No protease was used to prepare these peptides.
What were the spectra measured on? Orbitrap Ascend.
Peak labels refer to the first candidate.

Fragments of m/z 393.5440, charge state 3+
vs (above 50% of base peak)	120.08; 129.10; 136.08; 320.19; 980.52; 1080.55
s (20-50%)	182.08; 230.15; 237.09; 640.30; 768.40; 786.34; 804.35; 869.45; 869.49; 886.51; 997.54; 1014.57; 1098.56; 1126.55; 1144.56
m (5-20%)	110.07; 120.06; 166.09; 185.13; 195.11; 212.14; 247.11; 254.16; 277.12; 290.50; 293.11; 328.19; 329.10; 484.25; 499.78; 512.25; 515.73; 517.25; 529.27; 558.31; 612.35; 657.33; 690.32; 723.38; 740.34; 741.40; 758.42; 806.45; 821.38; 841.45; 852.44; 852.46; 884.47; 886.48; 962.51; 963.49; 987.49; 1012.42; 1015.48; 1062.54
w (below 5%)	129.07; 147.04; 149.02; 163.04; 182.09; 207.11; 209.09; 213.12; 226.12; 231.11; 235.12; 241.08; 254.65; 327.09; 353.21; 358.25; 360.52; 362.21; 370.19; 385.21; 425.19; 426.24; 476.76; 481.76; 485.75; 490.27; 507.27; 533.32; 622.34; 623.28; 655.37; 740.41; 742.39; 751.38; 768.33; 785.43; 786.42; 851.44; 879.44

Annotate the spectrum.
136.08 → imm. Y
182.08 → y1
212.14 → b2-18
213.12 → b2-17
230.15 → b2
293.11 → y2-17
358.25 → b3
362.21 → b6-17^2
426.24 → b7-18^2
490.27 → b8-18^2
512.25 → internal-PREE
517.25 → y8-17^2
640.30 → internal-PREEQ
804.35 → y6-17
821.38 → y6
852.46 → b7-17
869.49 → b7
980.52 → b8-17
997.54 → b8

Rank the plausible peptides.
KTKPREEQY, high

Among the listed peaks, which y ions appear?
y1 and y6.